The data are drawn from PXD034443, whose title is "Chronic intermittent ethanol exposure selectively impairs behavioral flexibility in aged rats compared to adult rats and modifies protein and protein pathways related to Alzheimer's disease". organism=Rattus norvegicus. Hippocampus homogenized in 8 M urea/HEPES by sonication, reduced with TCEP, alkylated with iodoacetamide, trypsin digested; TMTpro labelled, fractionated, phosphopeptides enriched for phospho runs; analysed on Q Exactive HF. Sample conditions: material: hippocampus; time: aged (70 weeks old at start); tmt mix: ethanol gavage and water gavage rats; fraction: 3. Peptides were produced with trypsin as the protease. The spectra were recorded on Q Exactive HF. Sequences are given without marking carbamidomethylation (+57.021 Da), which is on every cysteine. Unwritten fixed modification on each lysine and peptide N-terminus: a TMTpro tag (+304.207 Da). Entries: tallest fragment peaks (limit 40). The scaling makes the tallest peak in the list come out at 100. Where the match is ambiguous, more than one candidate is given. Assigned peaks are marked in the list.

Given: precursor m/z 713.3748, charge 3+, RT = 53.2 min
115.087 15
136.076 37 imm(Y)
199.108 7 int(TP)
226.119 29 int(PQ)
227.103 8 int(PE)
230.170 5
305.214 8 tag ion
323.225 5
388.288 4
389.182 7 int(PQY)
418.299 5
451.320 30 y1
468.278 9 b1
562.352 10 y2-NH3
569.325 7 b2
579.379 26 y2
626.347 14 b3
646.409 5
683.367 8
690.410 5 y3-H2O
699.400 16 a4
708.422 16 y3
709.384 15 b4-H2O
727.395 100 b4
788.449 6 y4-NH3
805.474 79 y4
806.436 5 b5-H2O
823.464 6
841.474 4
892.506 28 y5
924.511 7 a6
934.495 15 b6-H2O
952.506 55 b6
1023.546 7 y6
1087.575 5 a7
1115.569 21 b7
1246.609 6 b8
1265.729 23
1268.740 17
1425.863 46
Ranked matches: {"YTGTPQYMSPEQK": "confident, 99%"}
PTMs: only the fixed ones; Formula: C83[13C]14H150N18[15N]4O29S; Theoretical neutral mass: 2137.1011 Da; Matched intensity: 80%; Cleavages seen: 11 of 12; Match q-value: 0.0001; Protein: Interferon-induced, double-stranded RNA-activated protein kinase (Eif2ak2, Q63184); Residues: 408-420; Organism: Rattus norvegicus; Measured neutral mass: 2137.103 Da